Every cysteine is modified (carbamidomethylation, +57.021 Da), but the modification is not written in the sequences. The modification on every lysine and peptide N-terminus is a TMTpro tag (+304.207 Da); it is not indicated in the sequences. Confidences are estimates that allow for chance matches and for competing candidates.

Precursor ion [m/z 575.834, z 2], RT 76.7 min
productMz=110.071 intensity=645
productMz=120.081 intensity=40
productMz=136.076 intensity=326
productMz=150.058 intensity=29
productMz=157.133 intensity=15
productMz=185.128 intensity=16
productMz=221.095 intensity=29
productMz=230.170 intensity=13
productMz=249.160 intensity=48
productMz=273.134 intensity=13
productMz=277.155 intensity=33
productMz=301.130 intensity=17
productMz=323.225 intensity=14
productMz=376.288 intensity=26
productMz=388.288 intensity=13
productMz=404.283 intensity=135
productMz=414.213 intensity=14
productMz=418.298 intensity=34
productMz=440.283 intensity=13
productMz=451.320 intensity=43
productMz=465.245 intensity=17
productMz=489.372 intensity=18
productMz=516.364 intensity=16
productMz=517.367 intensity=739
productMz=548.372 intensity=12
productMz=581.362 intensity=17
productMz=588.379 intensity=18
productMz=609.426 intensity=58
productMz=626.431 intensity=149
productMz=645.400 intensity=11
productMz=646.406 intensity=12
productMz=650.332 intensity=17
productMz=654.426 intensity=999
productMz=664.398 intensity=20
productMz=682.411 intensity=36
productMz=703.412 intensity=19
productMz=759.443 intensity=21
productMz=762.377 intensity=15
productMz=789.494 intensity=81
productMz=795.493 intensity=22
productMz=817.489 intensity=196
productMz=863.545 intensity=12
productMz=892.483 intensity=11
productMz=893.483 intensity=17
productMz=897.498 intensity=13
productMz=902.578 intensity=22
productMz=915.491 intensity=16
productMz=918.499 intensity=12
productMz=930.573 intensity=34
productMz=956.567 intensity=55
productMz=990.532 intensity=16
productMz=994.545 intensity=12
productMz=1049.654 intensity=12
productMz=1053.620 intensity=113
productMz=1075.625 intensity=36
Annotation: 110.071 imm. H | 136.076 imm. Y | 150.058 y1 | 157.133 internal LA-CO | 185.128 internal LA | 221.095 y2 | 249.160 internal YL-CO | 273.134 internal HY-CO | 277.155 internal YL | 301.130 internal HY | 376.288 a1 | 404.283 b1 | 414.213 internal LHY | 489.372 a2 | 517.367 b2 | 626.431 a3 | 654.426 b3 | 789.494 a4 | 817.489 b4 | 902.578 a5 | 930.573 b5
Assignment: VLHYLAM
Match confidence: 95%
Cleavages seen: 6 of 6 | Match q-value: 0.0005 | Observed mass: 1149.653 Da | Specificity: one end was not made by the enzyme

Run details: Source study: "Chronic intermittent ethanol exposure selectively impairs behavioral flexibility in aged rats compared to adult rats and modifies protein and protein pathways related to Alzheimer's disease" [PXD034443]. The sample derives from Rattus norvegicus. The protease here was trypsin. Run on Q Exactive HF.